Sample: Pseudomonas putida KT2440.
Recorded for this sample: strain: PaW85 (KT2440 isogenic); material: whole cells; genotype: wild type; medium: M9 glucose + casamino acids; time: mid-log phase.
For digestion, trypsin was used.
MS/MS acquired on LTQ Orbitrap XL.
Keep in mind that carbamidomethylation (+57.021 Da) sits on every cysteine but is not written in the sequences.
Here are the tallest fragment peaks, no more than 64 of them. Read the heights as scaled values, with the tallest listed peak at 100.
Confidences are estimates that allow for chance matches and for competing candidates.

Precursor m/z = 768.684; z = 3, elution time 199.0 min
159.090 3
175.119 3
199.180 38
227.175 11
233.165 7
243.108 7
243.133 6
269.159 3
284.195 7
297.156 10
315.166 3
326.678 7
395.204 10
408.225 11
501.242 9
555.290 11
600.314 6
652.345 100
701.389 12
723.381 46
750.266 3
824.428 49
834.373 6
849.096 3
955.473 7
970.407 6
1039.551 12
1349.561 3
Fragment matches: {"imm W": 159.090, "int. NQ": 243.108, "b4-H2O": 297.156, "b4": 315.166, "y6²⁺": 326.678, "y4": 408.225, "b5": 501.242, "y5": 555.290, "b6": 600.314, "y6": 652.345, "y7": 723.381, "y8": 824.428, "y9": 955.473, "b13": 1349.561}
Proposed sequence: AGSVWVNQYDGGDMTAPFGGFK - 0.90
PTMs: none; Intensity explained: 68%; Precursor neutral mass: 2303.030 Da